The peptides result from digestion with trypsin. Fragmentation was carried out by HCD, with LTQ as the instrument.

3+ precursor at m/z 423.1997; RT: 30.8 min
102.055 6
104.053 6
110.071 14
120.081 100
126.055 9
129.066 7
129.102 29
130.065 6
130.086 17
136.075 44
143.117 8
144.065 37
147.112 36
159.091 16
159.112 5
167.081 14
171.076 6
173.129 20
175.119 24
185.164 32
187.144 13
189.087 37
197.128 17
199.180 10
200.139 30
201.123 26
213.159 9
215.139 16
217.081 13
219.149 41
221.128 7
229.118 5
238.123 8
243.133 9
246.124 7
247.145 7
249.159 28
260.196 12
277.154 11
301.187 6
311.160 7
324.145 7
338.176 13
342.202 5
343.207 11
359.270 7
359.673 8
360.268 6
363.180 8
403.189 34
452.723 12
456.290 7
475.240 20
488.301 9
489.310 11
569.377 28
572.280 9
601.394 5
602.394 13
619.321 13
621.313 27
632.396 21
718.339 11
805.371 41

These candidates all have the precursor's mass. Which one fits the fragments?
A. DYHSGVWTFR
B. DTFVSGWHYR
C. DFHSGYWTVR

B; DTFVSGWHYR. Matched fragment ions of the b and y series: 1 for A, 9 for B and 1 for C.

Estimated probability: 99%
Peaks accounted for:
175.119  y_1
475.240  y_3
238.123  y_3++
718.339  y_5
359.673  y_5++
805.371  y_6
403.189  y_6++
452.723  y_7++
217.081  b_2
189.087  a_2
110.071  H immonium
120.081  F immonium
136.075  Y immonium
159.091  W immonium